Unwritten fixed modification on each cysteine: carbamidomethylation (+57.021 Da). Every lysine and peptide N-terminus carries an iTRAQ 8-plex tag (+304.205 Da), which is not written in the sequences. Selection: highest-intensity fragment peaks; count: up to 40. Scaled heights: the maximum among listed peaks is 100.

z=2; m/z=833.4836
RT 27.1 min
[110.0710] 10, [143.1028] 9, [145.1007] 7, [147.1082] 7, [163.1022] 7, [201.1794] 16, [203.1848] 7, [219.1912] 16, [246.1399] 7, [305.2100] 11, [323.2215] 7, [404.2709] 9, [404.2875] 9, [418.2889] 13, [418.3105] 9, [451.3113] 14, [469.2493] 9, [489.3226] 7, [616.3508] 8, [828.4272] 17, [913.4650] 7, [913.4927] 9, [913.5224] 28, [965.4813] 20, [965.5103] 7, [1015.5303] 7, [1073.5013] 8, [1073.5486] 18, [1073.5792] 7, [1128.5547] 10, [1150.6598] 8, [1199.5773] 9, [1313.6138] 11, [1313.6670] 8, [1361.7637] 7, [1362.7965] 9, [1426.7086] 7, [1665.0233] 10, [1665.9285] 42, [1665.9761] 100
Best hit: LAYDTFISK (confidence 75%)
Neutral mass: 1664.953 Da
Assigned peaks:
[110.0710] 10 = unassigned, [143.1028] 9 = unassigned, [145.1007] 7 = unassigned, [147.1082] 7 = unassigned, [163.1022] 7 = unassigned, [201.1794] 16 = unassigned, [203.1848] 7 = unassigned, [219.1912] 16 = unassigned, [246.1399] 7 = unassigned, [305.2100] 11 = cleaved tag, [323.2215] 7 = unassigned, [404.2709] 9 = unassigned, [404.2875] 9 = unassigned, [418.2889] 13 = b1, [418.3105] 9 = unassigned, [451.3113] 14 = y1, [469.2493] 9 = unassigned, [489.3226] 7 = unassigned, [616.3508] 8 = unassigned, [828.4272] 17 = unassigned, [913.4650] 7 = unassigned, [913.4927] 9 = unassigned, [913.5224] 28 = unassigned, [965.4813] 20 = unassigned, [965.5103] 7 = unassigned, [1015.5303] 7 = b6, [1073.5013] 8 = unassigned, [1073.5486] 18 = unassigned, [1073.5792] 7 = unassigned, [1128.5547] 10 = unassigned, [1150.6598] 8 = unassigned, [1199.5773] 9 = unassigned, [1313.6138] 11 = unassigned, [1313.6670] 8 = unassigned, [1361.7637] 7 = unassigned, [1362.7965] 9 = unassigned, [1426.7086] 7 = unassigned, [1665.0233] 10 = unassigned, [1665.9285] 42 = unassigned, [1665.9761] 100 = p

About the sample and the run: Sample organism: Arachis hypogaea. The sample: run type: fraction series; material: shell; extract: high-pH reversed-phase peptide fraction; itraq channels: mixed treatment conditions. The digest was prepared with trypsin. The measurements were made on TripleTOF 5600.